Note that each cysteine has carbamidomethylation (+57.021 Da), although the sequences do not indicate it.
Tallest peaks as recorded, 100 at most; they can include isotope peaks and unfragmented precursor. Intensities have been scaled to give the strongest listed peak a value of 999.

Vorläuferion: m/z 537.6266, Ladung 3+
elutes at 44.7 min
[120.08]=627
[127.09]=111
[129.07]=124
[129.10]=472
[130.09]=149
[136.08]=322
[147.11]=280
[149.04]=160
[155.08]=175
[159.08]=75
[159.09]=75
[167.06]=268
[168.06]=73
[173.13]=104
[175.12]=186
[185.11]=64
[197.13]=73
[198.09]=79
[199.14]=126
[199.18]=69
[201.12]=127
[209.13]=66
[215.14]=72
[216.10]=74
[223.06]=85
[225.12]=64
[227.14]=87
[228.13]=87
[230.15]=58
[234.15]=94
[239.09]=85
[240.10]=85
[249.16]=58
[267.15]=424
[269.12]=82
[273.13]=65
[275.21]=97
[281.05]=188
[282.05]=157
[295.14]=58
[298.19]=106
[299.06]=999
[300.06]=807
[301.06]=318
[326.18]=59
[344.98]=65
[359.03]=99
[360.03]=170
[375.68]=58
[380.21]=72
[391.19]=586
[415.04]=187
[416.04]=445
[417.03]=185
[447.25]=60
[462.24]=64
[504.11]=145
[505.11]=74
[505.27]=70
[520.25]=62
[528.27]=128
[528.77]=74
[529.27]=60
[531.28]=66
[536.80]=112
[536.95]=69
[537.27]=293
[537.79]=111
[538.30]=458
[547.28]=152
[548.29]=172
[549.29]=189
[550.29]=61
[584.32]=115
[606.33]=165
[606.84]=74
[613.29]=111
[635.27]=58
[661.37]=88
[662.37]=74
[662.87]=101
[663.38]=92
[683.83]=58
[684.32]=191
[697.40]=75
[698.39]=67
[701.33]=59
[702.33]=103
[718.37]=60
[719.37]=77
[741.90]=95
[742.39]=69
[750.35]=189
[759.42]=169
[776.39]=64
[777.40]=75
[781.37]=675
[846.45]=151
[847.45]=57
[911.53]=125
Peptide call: GASAINWTLIHGDKK
Conf.: high
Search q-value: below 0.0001
Protein's organism: Mus musculus
Precursor neutral mass: 1609.858 Da
Residues the ladder does not order: G1-A2, N6-W7, T8-L9, G12-D13
Peak identities: 147.11 (y1), 275.21 (y2), 447.25 (y4), 584.32 (y5), 697.40 (y6), 911.53 (y8), 606.33 (y10^2+), 662.87 (y11^2+), 698.39 (y12^2+), 741.90 (y13^2+), 129.07 (b2), 216.10 (b3), 129.10 (y1-H2O), 130.09 (y1-NH3), 198.09 (b3-H2O), 269.12 (b4-H2O), 159.09 (W immonium), 606.84 (y10^2+ iso1), 663.38 (y11^2+ iso1)

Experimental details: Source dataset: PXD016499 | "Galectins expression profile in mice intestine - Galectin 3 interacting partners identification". Origin (species): Mus musculus. Digestion of the proteins employed trypsin. Which fragmentation method? HCD.